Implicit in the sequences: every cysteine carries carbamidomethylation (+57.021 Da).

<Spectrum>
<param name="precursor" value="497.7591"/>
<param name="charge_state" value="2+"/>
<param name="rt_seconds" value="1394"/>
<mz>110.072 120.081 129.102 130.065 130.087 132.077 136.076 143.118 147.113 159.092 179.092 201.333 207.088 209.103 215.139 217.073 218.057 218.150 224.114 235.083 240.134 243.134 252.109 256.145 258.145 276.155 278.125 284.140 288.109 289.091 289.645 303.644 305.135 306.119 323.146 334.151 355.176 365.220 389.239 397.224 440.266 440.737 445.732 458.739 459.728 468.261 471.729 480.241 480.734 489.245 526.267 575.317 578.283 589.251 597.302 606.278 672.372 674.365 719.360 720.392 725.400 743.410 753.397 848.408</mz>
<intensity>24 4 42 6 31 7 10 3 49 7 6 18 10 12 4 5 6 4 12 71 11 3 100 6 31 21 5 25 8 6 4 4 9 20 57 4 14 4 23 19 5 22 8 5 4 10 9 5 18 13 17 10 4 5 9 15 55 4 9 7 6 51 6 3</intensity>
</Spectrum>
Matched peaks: imm. H at 110.072; y_1-H2O at 129.102; y_1-NH3 at 130.087; y_1 at 147.113; imm. W at 159.092; int. HA at 209.103; int. LE-CO at 215.139; a_2 at 224.114; b_2-NH3 at 235.083; int. LE at 243.134; b_2 at 252.109; int. PW-CO at 256.145; y_2-H2O at 258.145; y_2 at 276.155; int. PW at 284.140; b_5(2+) at 303.644; b_3-H2O at 305.135; b_3-NH3 at 306.119; b_3 at 323.146; int. APW at 355.176; y_3 at 389.239; int. PWL at 397.224; y_7(2+) at 440.737; int. APWL at 468.261; prec-NH3(2+) at 489.245; int. PWLE at 526.267; y_4 at 575.317; a_5 at 578.283; b_5-NH3 at 589.251; b_5 at 606.278; y_5 at 672.372; b_6 at 719.360; y_6-H2O at 725.400; y_6 at 743.410; b_7 at 848.408
Suggested sequence: NHAPWLEK
Confidence: high
Monoisotopic mass: 993.5032 Da | Backbone bonds with an ion: 7 of 7 | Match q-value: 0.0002 | From protein: Transferrin-like domain-containing protein (GEV33_008718, A0A8J6LC27) | Residues: 619-626 | Observed mass: 993.504 Da | Order not fixed by the main ion series: none

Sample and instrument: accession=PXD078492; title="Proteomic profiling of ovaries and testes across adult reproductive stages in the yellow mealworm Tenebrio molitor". The sample was taken from Tenebrio molitor. The sample: material: ovary; time: 1 days post-eclosion. Enzymatic digestion was performed using trypsin. Which instrument and fragmentation? Q Exactive HF and HCD.